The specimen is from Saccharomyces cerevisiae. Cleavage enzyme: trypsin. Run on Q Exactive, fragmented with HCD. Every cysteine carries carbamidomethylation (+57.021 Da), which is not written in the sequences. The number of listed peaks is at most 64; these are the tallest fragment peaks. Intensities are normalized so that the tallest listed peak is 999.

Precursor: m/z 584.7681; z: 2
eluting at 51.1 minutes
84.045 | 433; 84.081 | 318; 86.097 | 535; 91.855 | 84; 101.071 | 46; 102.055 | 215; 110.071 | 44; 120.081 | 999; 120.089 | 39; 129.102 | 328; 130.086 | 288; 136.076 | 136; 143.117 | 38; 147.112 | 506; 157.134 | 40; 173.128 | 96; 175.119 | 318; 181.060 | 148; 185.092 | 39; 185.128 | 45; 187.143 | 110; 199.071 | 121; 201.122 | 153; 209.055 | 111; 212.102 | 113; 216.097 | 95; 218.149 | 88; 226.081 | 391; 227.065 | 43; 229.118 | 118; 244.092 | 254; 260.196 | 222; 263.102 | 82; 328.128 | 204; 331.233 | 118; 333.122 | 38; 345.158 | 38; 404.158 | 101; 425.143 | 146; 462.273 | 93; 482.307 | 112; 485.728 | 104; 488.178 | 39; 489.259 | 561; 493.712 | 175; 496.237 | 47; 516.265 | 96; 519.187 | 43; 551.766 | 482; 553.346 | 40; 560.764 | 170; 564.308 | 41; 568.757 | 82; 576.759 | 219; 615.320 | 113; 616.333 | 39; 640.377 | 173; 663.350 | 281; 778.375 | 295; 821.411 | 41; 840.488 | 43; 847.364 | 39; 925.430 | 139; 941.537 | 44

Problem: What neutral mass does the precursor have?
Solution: The neutral mass is 1167.522 Da, from (m/z − 1.00728) × 2.

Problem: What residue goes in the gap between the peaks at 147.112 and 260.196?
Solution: With a residue mass of 113.084, leucine or isoleucine (L/I) matches the gap of 113.084.

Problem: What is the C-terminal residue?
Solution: Lysine (K).

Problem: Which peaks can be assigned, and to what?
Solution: {"imm. F": 120.081, "imm. L/I": 86.097, "y1": 147.112, "imm. E-H2O": 84.045, "b2-H2O": 226.081, "y1-H2O": 129.102, "imm. K-NH3": 84.081, "y7": 778.375, "y1-NH3": 130.086, "y6": 663.350, "b2": 244.092, "y2": 260.196, "a1": 102.055, "y3": 331.233, "internal SNMA": 404.158, "a2": 216.097, "y4": 462.273, "internal FD": 263.102, "internal AI": 185.128, "b2-NH3": 227.065, "internal AI-CO": 157.134, "b4-H2O": 488.178, "internal SNM": 333.122}

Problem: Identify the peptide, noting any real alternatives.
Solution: {"ENFDSNMAIK": "99%"}
Further peaks fit a co-eluting peptide: VETTVSAPPIR/2 at m/z 585.33, with y1 175.119, b2 229.118, y4 482.307, y5 553.346, y6 640.377, y8 840.488, y9 941.537